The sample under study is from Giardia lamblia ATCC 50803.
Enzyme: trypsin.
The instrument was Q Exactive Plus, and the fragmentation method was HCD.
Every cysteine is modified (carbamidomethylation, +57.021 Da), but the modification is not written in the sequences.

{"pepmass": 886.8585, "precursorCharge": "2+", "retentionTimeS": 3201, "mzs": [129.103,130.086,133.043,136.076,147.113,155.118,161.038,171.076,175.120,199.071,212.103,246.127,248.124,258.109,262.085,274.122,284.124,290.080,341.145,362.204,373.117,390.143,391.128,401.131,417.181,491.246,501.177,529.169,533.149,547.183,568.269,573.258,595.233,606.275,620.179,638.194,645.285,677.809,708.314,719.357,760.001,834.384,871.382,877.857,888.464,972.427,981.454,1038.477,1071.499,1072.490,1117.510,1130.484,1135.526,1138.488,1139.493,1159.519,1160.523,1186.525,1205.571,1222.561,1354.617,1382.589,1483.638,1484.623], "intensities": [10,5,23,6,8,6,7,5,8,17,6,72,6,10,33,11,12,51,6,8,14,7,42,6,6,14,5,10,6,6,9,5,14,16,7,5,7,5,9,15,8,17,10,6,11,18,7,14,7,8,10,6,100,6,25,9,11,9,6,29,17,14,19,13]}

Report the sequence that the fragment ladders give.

The neutral mass calculated from the precursor m/z 886.8585 and charge 2+ is 1771.702 Da.

The y-ion series, read from the C-terminus, with a start of 19.018 (water plus a proton):
y1 147.113: +128.095 = K
y3 362.204: +215.091 = a gap (could be N + T, or Q + S, in either order)
y4 491.246: +129.042 = E
y5 606.275: +115.029 = D
y6 719.357: +113.082 = L/I
y7 834.384: +115.027 = D
y8 981.454: +147.070 = F
y9 1038.477: +57.023 = G
y10 1135.526: +97.049 = P
y11 1222.561: +87.035 = S
y12 1382.589: +160.028 = C(+57.02)
y13 1483.638: +101.049 = T
Taking the last y ion from MH+ leaves 289.07 = a gap (could be C(+57.02) + E, in either order)

The b ions, taken from the N-terminus, build up from a proton (1.007):
b2 290.080: +289.073 = a gap (could be C(+57.02) + E, in either order)
b3 391.128: +101.048 = T
b5 638.194: +247.066 = a gap (could be C(+57.02) + S, in either order)

From these steps alone: <gap 289.073>TCSPGFDLDE<gap 215.091>K. L is written for L/I.

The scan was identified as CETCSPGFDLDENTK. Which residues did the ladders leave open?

289.073 Da is C[Carbamidomethyl]E, whose residues add up to 289.073.
215.091 Da is NT, whose residues add up to 215.091.
Peptide mass: 1771.703 Da (calculated).

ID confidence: 99%
Fragment annotation: y1-H2O at 129.103 | y1-NH3 at 130.086 | a1 at 133.043 | y1 at 147.113 | a2 at 262.085 | b2 at 290.080 | y3 at 362.204 | b3-H2O at 373.117 | b3 at 391.128 | y4 at 491.246 | b4-H2O at 533.149 | y10^2 at 568.269 | y5 at 606.275 | b5-H2O at 620.179 | b5 at 638.194 | internal-PGFDLD at 645.285 | y6 at 719.357 | y7 at 834.384 | parent-H2O^2 at 877.857 | y8 at 981.454 | y9 at 1038.477 | y10-H2O at 1117.510 | y10 at 1135.526 | y11 at 1222.561 | y12 at 1382.589 | y13 at 1483.638
Apparently also in the isolation window: ESSDPADVTYICQCK, charge 2, m/z 886.88; its peaks: y4 at 595.233 | y5 at 708.314 | y6 at 871.382 | y7 at 972.427 | y8 at 1071.499 | y9 at 1186.525 | y11 at 1354.617